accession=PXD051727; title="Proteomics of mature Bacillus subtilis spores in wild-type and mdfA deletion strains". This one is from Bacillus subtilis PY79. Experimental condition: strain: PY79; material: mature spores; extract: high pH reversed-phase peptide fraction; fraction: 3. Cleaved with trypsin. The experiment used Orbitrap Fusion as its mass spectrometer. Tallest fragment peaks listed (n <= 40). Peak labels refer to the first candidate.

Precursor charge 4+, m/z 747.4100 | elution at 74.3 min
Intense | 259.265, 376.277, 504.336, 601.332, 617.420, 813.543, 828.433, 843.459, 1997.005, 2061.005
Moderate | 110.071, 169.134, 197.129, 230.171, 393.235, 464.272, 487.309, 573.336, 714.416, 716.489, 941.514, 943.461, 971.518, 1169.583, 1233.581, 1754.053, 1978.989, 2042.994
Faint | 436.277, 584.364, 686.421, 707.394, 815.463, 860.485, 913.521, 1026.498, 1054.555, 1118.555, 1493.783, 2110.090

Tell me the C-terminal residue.
K = lysine.

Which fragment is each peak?
y1 at 376.277, y2 at 504.336, y3 at 617.420, y4 at 716.489, y5 at 813.543, y11 at 1754.053, b1 at 393.235, b2 at 464.272, b3 at 601.332, b4 at 714.416, b5 at 843.459, b6 at 971.518, b7 at 1118.555, b8 at 1233.581, b13 at 2061.005, b17^3 at 828.433, y2-NH3 at 487.309, b7-CH4SO at 1054.555, b8-CH4SO at 1169.583, b13-CH4SO at 1997.005, b13-H2O at 2042.994, b14-CH4SO at 2110.090, a2 at 436.277, a3 at 573.336, a4 at 686.421, a5 at 815.463, int. PV-CO at 169.134, int. PV at 197.129, int. PK[TMT6plex]E at 584.364, int. PK[TMT6plex]EEDI at 941.514, imm. H at 110.071, cleaved tag at 230.171

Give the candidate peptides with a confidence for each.
  [TMT6plex]-YAHLEQM[Oxidation]DPK[TMT6plex]EEDIPVLQK[TMT6plex] [confident, 99%]

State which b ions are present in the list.
b1, b2, b3, b4, b5, b6, b7, b8, b13 and b17.